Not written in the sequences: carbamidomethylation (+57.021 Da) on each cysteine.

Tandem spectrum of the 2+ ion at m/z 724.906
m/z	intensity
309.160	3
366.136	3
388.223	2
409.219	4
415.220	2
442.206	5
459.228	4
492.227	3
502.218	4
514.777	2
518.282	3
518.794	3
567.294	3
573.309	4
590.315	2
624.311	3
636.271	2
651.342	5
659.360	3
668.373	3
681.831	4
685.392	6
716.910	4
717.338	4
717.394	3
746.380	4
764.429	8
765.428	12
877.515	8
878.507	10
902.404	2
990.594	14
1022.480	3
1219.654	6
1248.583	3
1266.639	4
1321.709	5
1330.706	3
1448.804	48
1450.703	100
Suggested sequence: KTNDLLLLESFR
ID confidence: 99%
PTMs: none
Calculated monoisotopic mass: 1447.8035 Da
Intensity explained: 34%
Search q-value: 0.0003
From protein: Coiled-coil domain-containing protein 63 (Ccdc63, Q8CDV6)
Residues the ladder does not order: K1-T2, N3-D4, L8-E9, S10-R12
Fragment ions:
mz,ion
1448.80,p+
990.59,y8+
764.43,y6+
877.52,y7+
1219.65,y10+
685.39,b6+
651.34,y5+
459.23,b4+
409.22,y3+
668.37,b6-NH3+

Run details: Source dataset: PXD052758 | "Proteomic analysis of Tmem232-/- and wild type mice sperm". Species sampled: Mus musculus. Conditions of this sample: material: sperm from caudal epididymis; time: 8 weeks old; multiplexed genotypes: Tmem232 knockout and wild type. Digest: trypsin. Measured on timsTOF Pro. Processing: isotope clusters collapsed and converted to charge 1; other peaks left as measured.